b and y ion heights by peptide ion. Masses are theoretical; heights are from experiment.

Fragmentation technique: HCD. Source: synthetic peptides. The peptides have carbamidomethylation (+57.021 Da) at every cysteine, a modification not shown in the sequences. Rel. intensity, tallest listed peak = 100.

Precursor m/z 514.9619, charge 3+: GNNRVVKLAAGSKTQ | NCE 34
147.076 25 [y1]
172.072 4 [b2]
221.611 1 [b4²⁺]
248.124 20 [y2]
271.146 2 [b5²⁺]
296.158 1 [y6²⁺]
331.677 1 [y7²⁺]
376.219 15 [y3]
384.727 5 [b7²⁺]
388.219 2 [y8²⁺]
441.269 74 [b8²⁺]
442.216 19 [b4]
452.267 7 [y9²⁺]
463.251 10 [y4]
476.788 32 [b9²⁺]
512.307 3 [b10²⁺]
520.273 50 [y5]
540.817 3 [b11²⁺]
541.284 27 [b5]
584.333 3 [b12²⁺]
591.310 69 [y6]
640.353 100 [b6]
648.381 15 [b13²⁺]
662.347 74 [y7]
686.407 1 [y13²⁺]
698.905 8 [b14²⁺]
768.448 78 [b7]
775.431 18 [y8]
881.532 6 [b8]
903.526 5 [y9]
952.569 3 [b9]
1080.627 2 [b11]

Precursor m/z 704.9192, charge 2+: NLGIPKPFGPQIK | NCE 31
147.113 6 [y1]
228.134 80 [b2]
260.197 4 [y2]
285.156 80 [b3]
393.729 3 [y7²⁺]
398.240 7 [b4]
457.777 1 [y8²⁺]
485.308 6 [y4]
506.303 10 [y9²⁺]
542.330 8 [y5]
562.845 2 [y10²⁺]
591.356 6 [y11²⁺]
647.898 4 [y12²⁺]
689.398 2 [y6]
786.451 55 [y7]
914.546 4 [y8]
1011.599 100 [y9]
1124.683 3 [y10]
1149.641 2 [b11]
1181.704 13 [y11]
1262.726 1 [b12]

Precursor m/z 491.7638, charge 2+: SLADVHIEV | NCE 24
118.086 5 [y1]
201.123 45 [b2]
272.160 5 [b3]
387.187 2 [b4]
391.706 1 [y7²⁺]
448.248 4 [y8²⁺]
497.272 5 [y4]
596.340 10 [y5]
623.315 2 [b6]
711.367 15 [y6]
736.399 3 [b7]
782.404 100 [y7]
865.441 10 [b8]
895.488 1 [y8]